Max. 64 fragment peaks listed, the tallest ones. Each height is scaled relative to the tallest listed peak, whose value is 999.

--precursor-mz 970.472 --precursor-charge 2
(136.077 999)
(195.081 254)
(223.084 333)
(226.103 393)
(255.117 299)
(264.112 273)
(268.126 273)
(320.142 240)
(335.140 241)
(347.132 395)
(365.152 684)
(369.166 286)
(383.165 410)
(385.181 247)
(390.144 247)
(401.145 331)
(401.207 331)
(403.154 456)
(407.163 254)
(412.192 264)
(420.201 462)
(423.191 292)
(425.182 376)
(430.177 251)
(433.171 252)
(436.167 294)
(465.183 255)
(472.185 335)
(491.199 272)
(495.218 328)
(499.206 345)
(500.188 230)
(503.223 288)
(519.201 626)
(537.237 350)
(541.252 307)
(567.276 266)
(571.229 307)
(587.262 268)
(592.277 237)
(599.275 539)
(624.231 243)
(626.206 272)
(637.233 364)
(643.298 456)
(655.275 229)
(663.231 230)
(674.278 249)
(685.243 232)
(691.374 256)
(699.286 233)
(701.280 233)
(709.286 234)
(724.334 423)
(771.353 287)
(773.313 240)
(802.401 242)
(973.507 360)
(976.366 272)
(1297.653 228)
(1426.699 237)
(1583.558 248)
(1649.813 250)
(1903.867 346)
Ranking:
#1 DPSTLEQYDLSSLAKSEG [fairly high]
Mods: none | Formula: C82H130N20O34 | Explained intensity: 18% | Cleavages seen: 5 of 17 | Order not shown by the fragments: D1-L5, Y8-S11, S12-A14, K15-G18
Fragment ions: 136.077 = imm(Y), 420.201 = y4, 643.298 = b6, 383.165 = b4-H2O, 771.353 = b7, 691.374 = y7, 195.081 = b2-H2O, 1426.699 = y13, 1297.653 = y12

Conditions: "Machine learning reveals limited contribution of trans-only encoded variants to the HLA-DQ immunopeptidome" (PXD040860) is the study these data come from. organism=Homo sapiens. Experimental condition: run type: fraction series; strain: IHW09075; material: HLA-homozygous B lymphoblastoid cells; medium: RPMI with 15% fetal bovine serum and sodium pyruvate; extract: HLA-DQ-bound peptides (SPVL3 antibody affinity eluate); fraction: RP-HPLC fraction 22. The samples were not digested with a protease. Data were collected on TripleTOF 5600.